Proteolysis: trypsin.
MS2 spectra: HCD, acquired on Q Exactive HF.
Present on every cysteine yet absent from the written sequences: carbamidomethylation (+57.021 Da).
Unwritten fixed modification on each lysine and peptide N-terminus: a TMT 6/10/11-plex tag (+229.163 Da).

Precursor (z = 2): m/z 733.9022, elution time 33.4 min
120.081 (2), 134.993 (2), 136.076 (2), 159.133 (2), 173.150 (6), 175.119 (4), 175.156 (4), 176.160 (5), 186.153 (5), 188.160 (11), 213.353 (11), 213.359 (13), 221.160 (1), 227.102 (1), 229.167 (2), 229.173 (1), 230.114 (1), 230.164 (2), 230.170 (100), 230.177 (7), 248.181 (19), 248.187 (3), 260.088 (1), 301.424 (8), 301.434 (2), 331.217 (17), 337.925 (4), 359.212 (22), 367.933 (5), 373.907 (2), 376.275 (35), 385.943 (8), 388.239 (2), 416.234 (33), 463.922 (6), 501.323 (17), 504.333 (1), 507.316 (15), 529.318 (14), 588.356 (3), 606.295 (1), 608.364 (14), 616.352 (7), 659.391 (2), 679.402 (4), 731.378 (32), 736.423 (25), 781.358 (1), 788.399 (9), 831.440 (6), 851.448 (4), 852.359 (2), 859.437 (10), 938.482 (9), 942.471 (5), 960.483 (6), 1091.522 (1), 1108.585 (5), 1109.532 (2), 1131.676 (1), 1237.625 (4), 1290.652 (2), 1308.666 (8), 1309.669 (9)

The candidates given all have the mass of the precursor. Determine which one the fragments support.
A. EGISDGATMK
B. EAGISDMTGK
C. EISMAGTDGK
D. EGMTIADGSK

Choice A (EGISDGATMK).

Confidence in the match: secure, 99%
Ions assigned: 230.11 internal GAT; 230.17 intact tag; 260.09 internal SDG; 331.22 a1; 359.21 b1; 376.28 y1; 388.24 a2; 416.23 b2; 501.32 a3; 507.32 y2; 529.32 b3; 588.36 a4; 608.36 y3; 616.35 b4; 679.40 y4; 731.38 b5; 736.42 y5; 788.40 b6; 831.44 a7; 851.45 y6; 859.44 b7; 938.48 y7; 942.47 b8-H2O; 960.48 b8; 1091.52 b9; 1108.59 y9